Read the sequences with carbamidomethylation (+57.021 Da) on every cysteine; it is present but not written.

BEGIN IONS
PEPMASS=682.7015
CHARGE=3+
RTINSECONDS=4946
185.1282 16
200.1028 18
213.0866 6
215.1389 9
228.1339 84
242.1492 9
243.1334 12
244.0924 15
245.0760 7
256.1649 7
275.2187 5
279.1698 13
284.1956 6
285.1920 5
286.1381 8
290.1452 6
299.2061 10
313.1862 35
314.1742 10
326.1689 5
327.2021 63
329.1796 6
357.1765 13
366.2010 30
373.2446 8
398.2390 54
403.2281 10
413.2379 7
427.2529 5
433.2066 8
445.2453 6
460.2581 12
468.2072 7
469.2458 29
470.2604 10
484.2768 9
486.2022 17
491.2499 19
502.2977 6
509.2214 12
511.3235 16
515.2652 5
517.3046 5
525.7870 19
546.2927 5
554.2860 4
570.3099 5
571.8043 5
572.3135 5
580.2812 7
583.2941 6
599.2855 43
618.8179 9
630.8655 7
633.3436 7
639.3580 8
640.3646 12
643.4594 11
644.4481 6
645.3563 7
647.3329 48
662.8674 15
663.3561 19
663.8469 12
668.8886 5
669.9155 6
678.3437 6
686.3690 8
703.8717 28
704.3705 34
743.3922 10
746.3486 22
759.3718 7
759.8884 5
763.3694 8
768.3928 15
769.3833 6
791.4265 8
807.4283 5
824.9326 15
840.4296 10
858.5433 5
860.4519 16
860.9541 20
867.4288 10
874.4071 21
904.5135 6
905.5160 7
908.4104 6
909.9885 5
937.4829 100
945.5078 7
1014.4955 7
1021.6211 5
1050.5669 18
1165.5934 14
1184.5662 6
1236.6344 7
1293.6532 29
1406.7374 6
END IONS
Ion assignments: 290.15 = y2 +DR, 403.23 = y3 +I, 502.30 = y4 +V, 639.36 = y5 +H, 840.43 = y7 +SN, 937.48 = y8 +P, 469.25 = y8^2, 1050.57 = y9 +L, 525.79 = y9^2, 1165.59 = y10 +D, 1236.63 = y11 +A, 618.82 = y11^2, 1293.65 = y12 +G, 647.33 = y12^2, 1406.74 = y13 +I, 703.87 = y13^2, 768.39 = y14^2 +E, 824.93 = y15^2 +L, 860.45 = y16^2 +A, 909.99 = y17^2 +V, 945.51 = y18^2 +A, 228.13 = b2 +(carb)-IA, 327.20 = b3 +V, 398.24 = b4 +A, 511.32 = b5 +L, 640.36 = b6 +E, 299.21 = a3, 185.13 = int. AL, 215.14 = int. LE-CO, 242.15 = int. AVA, 243.13 = int. LE, 244.09 = int. GAD, 284.20 = int. VAL, 326.17 = int. DLP, 357.18 = int. IGAD, 413.24 = int. VALE, 427.25 = int. ALEI, 704.37 = y13^2 M+1, 860.95 = y16^2 M+1
Assignment: (carb)-IAVALEIGADLPSNHVIDR (99%)
PTMs: carbamylation on the N-terminus; Chemical formula: C89H148N26O29; Calculated mass: 2045.0906 Da; Error: -3.8 ppm; Cleavages seen: 16 of 18; Protein's organism: Homo sapiens

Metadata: The sample was taken from Homo sapiens. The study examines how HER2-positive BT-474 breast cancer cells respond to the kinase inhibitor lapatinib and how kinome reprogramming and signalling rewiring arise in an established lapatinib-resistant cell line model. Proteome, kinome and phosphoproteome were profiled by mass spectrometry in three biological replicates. Recorded for this sample: strain: BT-474; material: cultured breast cancer cells; extract: full proteome, hydrophilic strong anion exchange fractionation; fraction: 12. Enzyme used for proteolysis: trypsin. Precursor fragmentation: HCD.